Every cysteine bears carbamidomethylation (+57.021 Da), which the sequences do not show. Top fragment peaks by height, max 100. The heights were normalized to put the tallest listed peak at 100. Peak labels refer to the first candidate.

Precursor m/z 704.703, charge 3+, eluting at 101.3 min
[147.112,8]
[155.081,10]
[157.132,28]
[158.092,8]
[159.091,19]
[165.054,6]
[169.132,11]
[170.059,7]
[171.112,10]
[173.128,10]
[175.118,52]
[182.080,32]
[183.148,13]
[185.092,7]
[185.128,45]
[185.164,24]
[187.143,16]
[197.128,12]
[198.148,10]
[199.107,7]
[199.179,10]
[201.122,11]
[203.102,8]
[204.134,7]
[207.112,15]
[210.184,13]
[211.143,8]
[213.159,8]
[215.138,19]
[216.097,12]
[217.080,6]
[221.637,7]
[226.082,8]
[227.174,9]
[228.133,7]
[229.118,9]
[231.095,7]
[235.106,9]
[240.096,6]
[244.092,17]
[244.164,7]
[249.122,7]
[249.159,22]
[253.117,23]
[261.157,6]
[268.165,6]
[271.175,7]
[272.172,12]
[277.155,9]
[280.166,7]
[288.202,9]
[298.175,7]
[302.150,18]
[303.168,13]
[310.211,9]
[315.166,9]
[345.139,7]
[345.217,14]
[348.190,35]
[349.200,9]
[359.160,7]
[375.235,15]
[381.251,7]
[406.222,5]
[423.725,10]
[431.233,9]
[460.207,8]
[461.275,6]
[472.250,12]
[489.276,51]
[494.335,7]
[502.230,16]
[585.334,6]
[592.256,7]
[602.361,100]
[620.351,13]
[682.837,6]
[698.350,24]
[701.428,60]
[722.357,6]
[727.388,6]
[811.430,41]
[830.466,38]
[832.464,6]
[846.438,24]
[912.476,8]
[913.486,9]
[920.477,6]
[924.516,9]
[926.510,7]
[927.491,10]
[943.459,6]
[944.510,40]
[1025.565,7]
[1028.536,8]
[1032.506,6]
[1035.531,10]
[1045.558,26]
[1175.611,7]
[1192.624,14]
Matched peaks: 175.12: y1 +R; 288.20: y2 +I; 375.24: y3 +S; 489.28: y4 +N; 602.36: y5 +I; 701.43: y6 +V; 830.47: y7 +E; 944.51: y8 +N; 1045.56: y9 +T; 1192.62: y10 +F; 185.13: b2 +IA; 348.19: b3 +Y; 461.28: b4 +L; 920.48: b8; 158.09: y1-NH3; 271.18: y2-NH3; 472.25: y4-NH3; 585.33: y5-NH3; 926.51: y8-H2O; 927.49: y8-NH3; 1028.54: y9-NH3; 1175.61: y10-NH3; 157.13: a2; 173.13: int SI-CO; 185.09: int TT-H2O; 185.16: int VI-CO; 187.14: int LT-CO; 197.13: int LT-H2O; 201.12: int SI; 203.10: int TT; 207.11: int AY-CO; 213.16: int VI; 215.14: int LT; 216.10: int TN; 226.08: int NE-H2O; 228.13: int IN; 229.12: int EV; 231.10: int TE; 235.11: int AY; 244.09: int NE; 249.12: int FT; 249.16: int YL-CO; 277.16: int YL; 315.17: int INS; 345.14: int TNE
Sequence: IAYLTTEQFTNEVINSIR
Confidence: 99%
PTMs: none; Chemical formula: C94H150N24O31; Theoretical neutral mass: 2111.0899 Da; Bond coverage: 13 of 17; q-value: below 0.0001; Source protein: Chromosomal replication initiator protein DnaA (dnaA, A0A0K2G696); Measured neutral mass: 2111.087 Da

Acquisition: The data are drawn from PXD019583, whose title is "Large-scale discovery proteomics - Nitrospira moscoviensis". The sample derives from Nitrospira moscoviensis. Deep discovery proteomics of the nitrite-oxidizing bacterium Nitrospira moscoviensis grown on nitrite in a membrane bioreactor, to confirm expression of a genome-scale metabolic model. A soluble/whole-cell protein digest was split into 8 high pH reversed-phase fractions, and a membrane protein fraction was digested with five protease schemes; each was injected in duplicate. Conditions of this sample: run type: fraction series; strain: M-1; genome: NZ_CP011801.1; material: cells; medium: NOB mineral salts medium with nitrite; setting: membrane bioreactor, steady state; extract: soluble protein fraction, high pH reversed-phase fractionated; fraction: high pH fraction 8. Proteolysis: trypsin. The mass spectrometer was Q Exactive.